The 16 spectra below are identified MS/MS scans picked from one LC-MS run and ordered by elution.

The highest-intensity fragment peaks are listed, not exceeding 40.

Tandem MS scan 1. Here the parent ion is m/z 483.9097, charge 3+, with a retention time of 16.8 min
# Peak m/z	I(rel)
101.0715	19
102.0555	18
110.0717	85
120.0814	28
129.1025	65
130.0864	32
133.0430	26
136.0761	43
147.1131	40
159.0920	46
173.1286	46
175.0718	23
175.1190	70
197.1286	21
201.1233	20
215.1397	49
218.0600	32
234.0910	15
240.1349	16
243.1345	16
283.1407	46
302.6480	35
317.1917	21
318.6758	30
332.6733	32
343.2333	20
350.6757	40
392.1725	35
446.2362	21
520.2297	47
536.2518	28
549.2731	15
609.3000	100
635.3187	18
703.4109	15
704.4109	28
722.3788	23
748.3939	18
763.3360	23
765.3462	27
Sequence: HKSEM[Oxidation]VIYEAAR (high)
Explained peaks: {"immonium E": 102.0555, "immonium H": 110.0717, "immonium Y": 136.0761, "y1": 175.1190, "y3": 317.1917, "y4": 446.2362, "y9++": 549.2731, "y5": 609.3000, "y6": 722.3788}

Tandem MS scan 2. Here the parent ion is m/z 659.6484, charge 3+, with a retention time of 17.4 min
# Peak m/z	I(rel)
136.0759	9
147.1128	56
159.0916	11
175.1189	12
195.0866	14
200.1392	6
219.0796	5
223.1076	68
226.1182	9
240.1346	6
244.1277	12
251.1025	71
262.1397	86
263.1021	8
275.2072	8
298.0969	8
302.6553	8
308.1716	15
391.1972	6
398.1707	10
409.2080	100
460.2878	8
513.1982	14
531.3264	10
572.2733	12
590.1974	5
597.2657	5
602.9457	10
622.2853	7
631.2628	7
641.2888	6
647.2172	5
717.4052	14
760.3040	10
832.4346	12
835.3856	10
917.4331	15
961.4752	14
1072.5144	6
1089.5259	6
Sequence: IGHC[Carbamidomethyl]YEKQEDWANAKK (high)
Explained peaks: {"immonium Y": 136.0759, "y1": 147.1128, "immonium W": 159.0916, "y2": 275.2072, "b3": 308.1716, "y4": 460.2878, "y5": 531.3264, "y14+++": 602.9457, "b5": 631.2628, "y6": 717.4052, "b6": 760.3040, "y7": 832.4346, "y13++": 835.3856, "y8": 961.4752, "y9-NH3": 1072.5144, "y9": 1089.5259}

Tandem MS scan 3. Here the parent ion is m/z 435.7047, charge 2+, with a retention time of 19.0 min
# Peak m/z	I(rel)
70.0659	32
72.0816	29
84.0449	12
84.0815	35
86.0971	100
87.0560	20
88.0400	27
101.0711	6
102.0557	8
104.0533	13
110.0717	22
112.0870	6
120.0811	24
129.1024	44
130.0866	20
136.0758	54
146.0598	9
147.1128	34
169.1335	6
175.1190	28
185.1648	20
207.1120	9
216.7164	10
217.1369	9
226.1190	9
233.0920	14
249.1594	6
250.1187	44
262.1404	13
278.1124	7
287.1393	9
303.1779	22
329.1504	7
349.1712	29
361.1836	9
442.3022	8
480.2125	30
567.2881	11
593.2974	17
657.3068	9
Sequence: NYLMSDK (high)
Explained peaks: {"immonium K-NH3": 84.0815, "immonium L/I": 86.0971, "a1": 87.0560, "immonium D": 88.0400, "immonium M": 104.0533, "y1-H2O": 129.1024, "y1-NH3": 130.0866, "immonium Y": 136.0758, "y1": 147.1128, "a2": 250.1187, "y2": 262.1404, "b2": 278.1124, "y3": 349.1712, "y4": 480.2125, "y5": 593.2974}

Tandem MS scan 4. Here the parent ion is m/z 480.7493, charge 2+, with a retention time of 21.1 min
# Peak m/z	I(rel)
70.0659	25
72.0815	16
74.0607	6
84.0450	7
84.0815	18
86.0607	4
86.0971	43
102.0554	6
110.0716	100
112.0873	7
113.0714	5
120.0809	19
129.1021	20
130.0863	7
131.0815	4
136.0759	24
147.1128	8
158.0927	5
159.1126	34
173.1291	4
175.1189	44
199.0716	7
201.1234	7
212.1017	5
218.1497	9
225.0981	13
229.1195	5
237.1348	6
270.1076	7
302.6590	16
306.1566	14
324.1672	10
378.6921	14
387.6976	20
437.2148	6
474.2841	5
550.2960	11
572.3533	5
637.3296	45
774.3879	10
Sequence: SVHSIFDR (high)
Explained peaks: {"immonium V": 72.0815, "immonium L/I": 86.0971, "immonium H": 110.0716, "immonium R-NH3": 112.0873, "immonium F": 120.0809, "y1-NH3": 158.0927, "a2": 159.1126, "int SI-CO": 173.1291, "y1": 175.1189, "int SI": 201.1234, "int HS": 225.0981, "int VH": 237.1348, "b3-H2O": 306.1566, "b3": 324.1672, "y6-H2O++": 378.6921, "y6++": 387.6976, "y3": 437.2148, "y4": 550.2960, "y5": 637.3296, "y6": 774.3879}

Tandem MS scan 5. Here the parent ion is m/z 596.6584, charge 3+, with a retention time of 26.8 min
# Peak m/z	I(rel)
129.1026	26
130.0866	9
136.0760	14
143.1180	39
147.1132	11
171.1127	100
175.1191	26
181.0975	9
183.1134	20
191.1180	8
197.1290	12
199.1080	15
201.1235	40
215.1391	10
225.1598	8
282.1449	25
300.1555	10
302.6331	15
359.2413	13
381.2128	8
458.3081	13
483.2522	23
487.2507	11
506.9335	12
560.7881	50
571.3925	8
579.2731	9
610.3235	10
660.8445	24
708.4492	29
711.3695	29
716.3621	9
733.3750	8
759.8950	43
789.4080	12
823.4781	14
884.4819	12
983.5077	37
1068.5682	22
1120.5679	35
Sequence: VAVPTTVHC[Carbamidomethyl]DHLVLAR (high)
Explained peaks: {"a2": 143.1180, "b2": 171.1127, "y1": 175.1191, "int PT-H2O": 181.0975, "int TV-H2O": 183.1134, "int VP": 197.1290, "int PT": 199.1080, "int TV": 201.1235, "int PTT-H2O": 282.1449, "int PTT": 300.1555, "y3": 359.2413, "y4": 458.3081, "b9++": 483.2522, "y13+++": 506.9335, "y9++": 560.7881, "y5": 571.3925, "y10++": 610.3235, "y11++": 660.8445, "y6": 708.4492, "y12++": 711.3695, "y13++": 759.8950, "y7": 823.4781, "y8": 983.5077, "y9": 1120.5679}

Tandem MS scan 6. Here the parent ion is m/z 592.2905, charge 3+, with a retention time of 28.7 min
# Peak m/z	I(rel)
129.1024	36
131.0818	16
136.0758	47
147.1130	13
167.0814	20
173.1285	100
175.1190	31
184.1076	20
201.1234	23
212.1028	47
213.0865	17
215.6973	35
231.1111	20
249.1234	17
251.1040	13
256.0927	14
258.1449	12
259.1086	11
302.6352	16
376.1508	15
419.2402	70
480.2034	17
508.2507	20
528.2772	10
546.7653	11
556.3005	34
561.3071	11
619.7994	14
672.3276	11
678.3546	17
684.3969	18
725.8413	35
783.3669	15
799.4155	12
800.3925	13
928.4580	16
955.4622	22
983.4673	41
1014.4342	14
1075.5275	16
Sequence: IPNPDYFEDKHPFR (high)
Explained peaks: {"immonium Y": 136.0758, "y1": 175.1190, "int PDY": 376.1508, "y3": 419.2402, "y4": 556.3005, "y9++": 619.7994, "y5": 684.3969, "y11++": 725.8413, "y6": 799.4155, "y7": 928.4580, "y8": 1075.5275}

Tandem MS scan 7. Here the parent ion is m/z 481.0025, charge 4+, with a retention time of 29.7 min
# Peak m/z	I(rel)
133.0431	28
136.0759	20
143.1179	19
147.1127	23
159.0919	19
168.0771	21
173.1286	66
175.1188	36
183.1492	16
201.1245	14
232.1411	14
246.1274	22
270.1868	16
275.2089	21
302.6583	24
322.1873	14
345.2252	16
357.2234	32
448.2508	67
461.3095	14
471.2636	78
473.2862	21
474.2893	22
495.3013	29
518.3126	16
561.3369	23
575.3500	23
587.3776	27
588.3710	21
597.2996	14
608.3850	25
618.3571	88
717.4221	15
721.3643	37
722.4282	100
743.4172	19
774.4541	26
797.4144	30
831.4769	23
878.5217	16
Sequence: SLRPIDDEC[Carbamidomethyl]IFNSVKK (high)
Explained peaks: {"immonium C(cam)": 133.0431, "y1": 147.1127, "a2": 173.1286, "b2": 201.1245, "y2": 275.2089, "b3": 357.2234, "y4": 461.3095, "y5": 575.3500, "y6": 722.4282, "b7": 797.4144}

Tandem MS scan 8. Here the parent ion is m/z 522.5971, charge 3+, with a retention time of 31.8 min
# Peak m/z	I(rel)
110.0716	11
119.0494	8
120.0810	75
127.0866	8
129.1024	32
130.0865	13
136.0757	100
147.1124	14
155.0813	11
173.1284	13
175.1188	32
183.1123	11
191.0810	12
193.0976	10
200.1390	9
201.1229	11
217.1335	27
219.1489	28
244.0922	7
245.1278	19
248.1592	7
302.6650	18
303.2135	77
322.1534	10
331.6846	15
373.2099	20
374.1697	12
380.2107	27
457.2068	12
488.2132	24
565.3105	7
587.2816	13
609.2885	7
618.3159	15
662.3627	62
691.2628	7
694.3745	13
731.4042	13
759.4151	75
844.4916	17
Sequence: YGPFENVPPFDKR (fairly high)
Explained peaks: {"immonium F": 120.0810, "int GP-CO": 127.0866, "immonium Y": 136.0757, "int GP": 155.0813, "y1": 175.1188, "a2": 193.0976, "int PF-CO": 217.1335, "int EN": 244.0922, "int PF": 245.1278, "y2": 303.2135, "y5++": 331.6846, "int PFE": 374.1697, "y6++": 380.2107, "int PPFD": 457.2068, "int PFEN": 488.2132, "y4": 565.3105, "int PFENV": 587.2816, "y5": 662.3627, "y6": 759.4151}

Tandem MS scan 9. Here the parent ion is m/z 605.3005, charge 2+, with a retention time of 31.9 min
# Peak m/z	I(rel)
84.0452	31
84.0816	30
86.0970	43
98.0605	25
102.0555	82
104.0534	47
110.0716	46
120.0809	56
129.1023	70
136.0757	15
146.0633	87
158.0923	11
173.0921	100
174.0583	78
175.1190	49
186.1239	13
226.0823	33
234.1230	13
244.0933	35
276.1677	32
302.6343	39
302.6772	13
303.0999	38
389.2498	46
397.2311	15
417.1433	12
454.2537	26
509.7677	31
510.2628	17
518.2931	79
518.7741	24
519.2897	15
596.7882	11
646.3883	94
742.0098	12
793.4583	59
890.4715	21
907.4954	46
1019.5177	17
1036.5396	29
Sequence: [Acetyl]-MENFKELTR (high)
Explained peaks: {"immonium E-H2O": 84.0452, "immonium K-NH3": 84.0816, "immonium L/I": 86.0970, "immonium E": 102.0555, "immonium M": 104.0534, "immonium F": 120.0809, "a1": 146.0633, "y1-NH3": 158.0923, "b1": 174.0583, "y1": 175.1190, "int EN-H2O": 226.0823, "int EN": 244.0933, "y2": 276.1677, "b2": 303.0999, "y3": 389.2498, "y6++": 397.2311, "b3": 417.1433, "y7++": 454.2537, "y8-H2O++": 509.7677, "y8-NH3++": 510.2628, "y4": 518.2931, "y8++": 518.7741, "precursor-NH3++": 596.7882, "y5": 646.3883, "y6": 793.4583, "y7-NH3": 890.4715, "y7": 907.4954, "y8-NH3": 1019.5177, "y8": 1036.5396}

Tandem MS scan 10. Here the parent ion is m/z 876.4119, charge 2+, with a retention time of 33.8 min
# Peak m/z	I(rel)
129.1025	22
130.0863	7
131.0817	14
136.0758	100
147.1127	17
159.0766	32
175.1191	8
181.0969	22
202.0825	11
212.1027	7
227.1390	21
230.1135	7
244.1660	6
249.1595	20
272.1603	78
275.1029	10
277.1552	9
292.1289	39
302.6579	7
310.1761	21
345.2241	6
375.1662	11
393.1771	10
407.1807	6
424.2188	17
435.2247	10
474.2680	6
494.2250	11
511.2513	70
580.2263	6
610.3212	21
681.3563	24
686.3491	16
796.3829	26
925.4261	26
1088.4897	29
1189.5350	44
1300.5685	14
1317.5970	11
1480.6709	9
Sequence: SAIYQTYEDAVSNYK (high)
Explained peaks: {"y1-H2O": 129.1025, "y1-NH3": 130.0863, "a2": 131.0817, "immonium Y": 136.0758, "y1": 147.1127, "b2": 159.0766, "int SN": 202.0825, "int QT-H2O": 212.1027, "int QT": 230.1135, "a3": 244.1660, "int IY-CO": 249.1595, "b3": 272.1603, "int IY": 277.1552, "int YQ": 292.1289, "y2": 310.1761, "int YQT-H2O": 375.1662, "int YQT": 393.1771, "y3": 424.2188, "b4": 435.2247, "y4-NH3": 494.2250, "y4": 511.2513, "y5": 610.3212, "y6": 681.3563, "y7": 796.3829, "y8": 925.4261, "y9": 1088.4897, "y10": 1189.5350, "y11-NH3": 1300.5685, "y11": 1317.5970, "y12": 1480.6709}

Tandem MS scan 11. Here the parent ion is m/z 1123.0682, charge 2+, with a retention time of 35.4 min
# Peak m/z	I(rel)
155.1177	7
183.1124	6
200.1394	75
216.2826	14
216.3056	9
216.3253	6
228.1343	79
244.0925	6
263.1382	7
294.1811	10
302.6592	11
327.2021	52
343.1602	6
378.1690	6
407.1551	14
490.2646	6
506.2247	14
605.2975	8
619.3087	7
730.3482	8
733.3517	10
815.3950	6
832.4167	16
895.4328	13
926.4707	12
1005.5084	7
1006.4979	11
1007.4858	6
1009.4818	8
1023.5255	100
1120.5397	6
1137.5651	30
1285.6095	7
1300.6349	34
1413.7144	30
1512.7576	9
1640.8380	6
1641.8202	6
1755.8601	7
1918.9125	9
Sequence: NIVYDQVLYNPPSRYEFK (high)
Explained peaks: {"a2": 200.1394, "b2": 228.1343, "int DQ": 244.0925, "int VY": 263.1382, "y2": 294.1811, "b3": 327.2021, "int DQV": 343.1602, "int YDQ": 407.1551, "b4": 490.2646, "int VYDQ": 506.2247, "b5": 605.2975, "int PPSRYE": 730.3482, "b6": 733.3517, "b7-NH3": 815.3950, "b7": 832.4167, "y7": 926.4707, "y8-H2O": 1005.5084, "y8-NH3": 1006.4979, "y8": 1023.5255, "y9-NH3": 1120.5397, "y9": 1137.5651, "y10": 1300.6349, "y11": 1413.7144, "y13": 1640.8380, "b14-H2O": 1641.8202, "y14": 1755.8601, "y15": 1918.9125}

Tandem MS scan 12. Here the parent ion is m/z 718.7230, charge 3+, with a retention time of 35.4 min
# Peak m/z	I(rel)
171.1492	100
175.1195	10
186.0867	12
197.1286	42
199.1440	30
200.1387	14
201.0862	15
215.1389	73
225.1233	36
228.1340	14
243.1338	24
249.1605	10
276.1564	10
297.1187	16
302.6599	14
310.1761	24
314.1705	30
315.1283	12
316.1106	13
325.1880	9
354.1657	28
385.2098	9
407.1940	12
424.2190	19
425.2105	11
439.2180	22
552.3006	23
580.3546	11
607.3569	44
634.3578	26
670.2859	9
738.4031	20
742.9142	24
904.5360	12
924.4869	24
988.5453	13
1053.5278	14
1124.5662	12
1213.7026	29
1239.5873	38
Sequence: ELEANLGVDPINRVPINYK (fairly high)
Explained peaks: {"a2": 215.1389, "b2-H2O": 225.1233, "b2": 243.1338, "int EAN-H2O": 297.1187, "y2": 310.1761, "int EAN": 315.1283, "int PIN": 325.1880, "b3-H2O": 354.1657, "y3-NH3": 407.1940, "y3": 424.2190, "int PINRV": 580.3546, "y10++": 607.3569, "y5": 634.3578, "y13++": 742.9142, "y10": 1213.7026}
Probable co-eluting peptide: VVDAEWSVLYEK/2 at m/z 719.37, with b2 199.1440, y2 276.1564, b3 314.1705, b4 385.2098, y3 439.2180, y4 552.3006, y6 738.4031, y7 924.4869, y8 1053.5278, y9 1124.5662, y10 1239.5873

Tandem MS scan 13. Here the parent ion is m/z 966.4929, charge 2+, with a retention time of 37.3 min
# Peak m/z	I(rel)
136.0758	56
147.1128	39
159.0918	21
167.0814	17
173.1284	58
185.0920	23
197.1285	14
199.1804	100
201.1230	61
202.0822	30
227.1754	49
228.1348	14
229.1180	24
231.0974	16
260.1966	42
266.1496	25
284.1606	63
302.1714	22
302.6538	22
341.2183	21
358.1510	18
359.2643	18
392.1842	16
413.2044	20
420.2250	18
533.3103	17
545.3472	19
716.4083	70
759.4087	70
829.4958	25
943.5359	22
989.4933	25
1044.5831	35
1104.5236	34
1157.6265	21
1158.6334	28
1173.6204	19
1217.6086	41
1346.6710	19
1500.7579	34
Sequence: IINSSDEETNIGNWVLK (high)
Explained peaks: {"y1": 147.1128, "immonium W": 159.0918, "a2": 199.1804, "b2": 227.1754, "y2": 260.1966, "b3": 341.2183, "int GNW": 358.1510, "y3": 359.2643, "y4": 545.3472, "y6": 716.4083, "y7": 829.4958, "y8": 943.5359, "y9": 1044.5831, "y10": 1173.6204}

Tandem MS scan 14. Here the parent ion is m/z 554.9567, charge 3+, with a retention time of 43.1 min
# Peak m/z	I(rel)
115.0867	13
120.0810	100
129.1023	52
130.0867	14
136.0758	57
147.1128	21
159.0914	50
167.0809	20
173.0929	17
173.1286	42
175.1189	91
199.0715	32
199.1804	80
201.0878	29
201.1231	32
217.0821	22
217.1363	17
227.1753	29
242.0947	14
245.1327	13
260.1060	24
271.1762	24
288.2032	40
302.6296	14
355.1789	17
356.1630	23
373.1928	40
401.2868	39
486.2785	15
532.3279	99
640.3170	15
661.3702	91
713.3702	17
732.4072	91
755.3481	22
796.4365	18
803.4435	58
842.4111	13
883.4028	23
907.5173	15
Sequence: QMIISASEAAEMIIR (high)
Explained peaks: {"int EA-CO": 173.0929, "int IS-CO": 173.1286, "y1": 175.1189, "int SE-H2O": 199.0715, "int II-CO": 199.1804, "int EA": 201.0878, "int IS": 201.1231, "int SE": 217.0821, "int MI-CO": 217.1363, "int II": 227.1753, "b2-H2O": 242.0947, "int MI": 245.1327, "b2": 260.1060, "y2-NH3": 271.1762, "y2": 288.2032, "b3-H2O": 355.1789, "b3-NH3": 356.1630, "b3": 373.1928, "y3": 401.2868, "b4": 486.2785, "y4": 532.3279, "y5": 661.3702, "b7-H2O": 713.3702, "y6": 732.4072, "y7": 803.4435, "b8-H2O": 842.4111}

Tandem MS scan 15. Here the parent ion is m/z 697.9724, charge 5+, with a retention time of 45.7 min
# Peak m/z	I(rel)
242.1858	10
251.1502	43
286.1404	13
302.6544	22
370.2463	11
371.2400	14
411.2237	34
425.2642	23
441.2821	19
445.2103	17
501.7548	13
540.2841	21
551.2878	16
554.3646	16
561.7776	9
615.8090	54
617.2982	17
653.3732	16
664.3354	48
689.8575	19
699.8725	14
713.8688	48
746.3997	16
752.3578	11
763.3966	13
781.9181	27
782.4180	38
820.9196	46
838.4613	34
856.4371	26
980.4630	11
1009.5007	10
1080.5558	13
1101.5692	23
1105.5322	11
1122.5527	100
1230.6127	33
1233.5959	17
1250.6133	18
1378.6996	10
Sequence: LHSDLADHLVEPVVDAVLAIKQPNEELDLHR (high)
Explained peaks: {"int IK": 242.1858, "b2": 251.1502, "int VDA": 286.1404, "int IKQ": 370.2463, "int PVVD": 411.2237, "y3": 425.2642, "int AIKQ": 441.2821, "b8++": 445.2103, "b9++": 501.7548, "y4": 540.2841, "b10++": 551.2878, "y9++": 561.7776, "b11++": 615.8090, "y10-NH3++": 617.2982, "y5": 653.3732, "b12++": 664.3354, "y11++": 689.8575, "b13++": 713.8688, "y12++": 746.3997, "b7": 752.3578, "y13++": 781.9181, "y6": 782.4180, "b15++": 820.9196, "y14++": 838.4613, "b16++": 856.4371, "b10": 1101.5692, "y9-NH3": 1105.5322, "y9": 1122.5527, "b11": 1230.6127, "y10-NH3": 1233.5959, "y10": 1250.6133, "y11": 1378.6996}

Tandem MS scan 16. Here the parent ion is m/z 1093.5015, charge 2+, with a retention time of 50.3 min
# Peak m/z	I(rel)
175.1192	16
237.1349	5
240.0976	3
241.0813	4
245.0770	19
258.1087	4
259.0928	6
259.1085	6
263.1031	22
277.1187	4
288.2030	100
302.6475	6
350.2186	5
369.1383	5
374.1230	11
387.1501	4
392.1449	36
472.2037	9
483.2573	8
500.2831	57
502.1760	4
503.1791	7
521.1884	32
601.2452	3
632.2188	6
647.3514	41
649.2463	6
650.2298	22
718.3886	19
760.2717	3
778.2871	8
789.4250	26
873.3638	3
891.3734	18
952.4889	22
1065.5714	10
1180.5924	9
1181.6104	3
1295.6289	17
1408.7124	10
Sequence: [Acetyl]-SFDEEQLDDLYAAFPDLR (high)
Explained peaks: {"y1": 175.1192, "int EQ-H2O": 240.0976, "int EE-H2O": 241.0813, "int DE": 245.0770, "int EQ": 258.1087, "int EE": 259.0928, "b2-H2O": 259.1085, "int FD": 263.1031, "b2": 277.1187, "y2": 288.2030, "int EEQ-H2O": 369.1383, "int EEQ": 387.1501, "b3": 392.1449, "int QLDD": 472.2037, "y4-NH3": 483.2573, "y4": 500.2831, "int DEEQ": 502.1760, "b4-H2O": 503.1791, "b4": 521.1884, "b5-H2O": 632.2188, "y5": 647.3514, "b5": 650.2298, "y6": 718.3886, "b6-H2O": 760.2717, "b6": 778.2871, "y7": 789.4250, "b7-H2O": 873.3638, "b7": 891.3734, "y8": 952.4889, "y9": 1065.5714, "y10": 1180.5924, "y11": 1295.6289, "y12": 1408.7124}

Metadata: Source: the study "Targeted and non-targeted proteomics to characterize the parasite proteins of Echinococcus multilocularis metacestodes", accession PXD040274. This sample is of Echinococcus multilocularis origin. Digestion enzyme: trypsin. Frag. method: HCD.